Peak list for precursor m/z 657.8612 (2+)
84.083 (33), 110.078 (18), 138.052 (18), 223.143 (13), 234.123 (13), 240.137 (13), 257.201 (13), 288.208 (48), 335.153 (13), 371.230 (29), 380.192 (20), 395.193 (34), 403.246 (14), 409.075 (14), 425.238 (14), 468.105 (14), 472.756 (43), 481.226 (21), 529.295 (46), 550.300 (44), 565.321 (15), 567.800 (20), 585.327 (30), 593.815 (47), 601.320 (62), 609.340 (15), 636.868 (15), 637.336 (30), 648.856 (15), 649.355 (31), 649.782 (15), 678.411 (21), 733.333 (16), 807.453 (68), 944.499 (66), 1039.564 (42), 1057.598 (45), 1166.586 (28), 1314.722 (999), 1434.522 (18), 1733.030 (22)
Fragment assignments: p = 1314.722 | y7 = 944.499 | y2 = 288.208 | y9^2 = 593.815 | y8^2 = 529.295 | y8 = 1057.598 | y4 = 550.300 | y7^2 = 472.756 | y8-18 = 1039.564 | p-17^2 = 649.355 | b5 = 637.336 | b3 = 371.230 | b9-17 = 1166.586 | internal ELH = 380.192 | p-18^2 = 648.856 | a5 = 609.340 | b2-18 = 240.137
Suggested sequence: KELHEKFDRL (high, 90%)
Molecular formula: C59H95N17O17
Share of listed intensity explained: 75%
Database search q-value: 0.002

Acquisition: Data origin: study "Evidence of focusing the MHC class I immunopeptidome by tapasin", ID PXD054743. The sample was prepared from Homo sapiens. Conditions of this sample: strain: LCL 721.220; material: B-lymphoblast cell line; genotype: HLA-B*44:05 with tapasin; extract: MHC class I immunoaffinity purified peptides, acid eluted; fraction: 4. No digest: the peptides were measured without adding a protease. Spectra were acquired on TripleTOF 5600.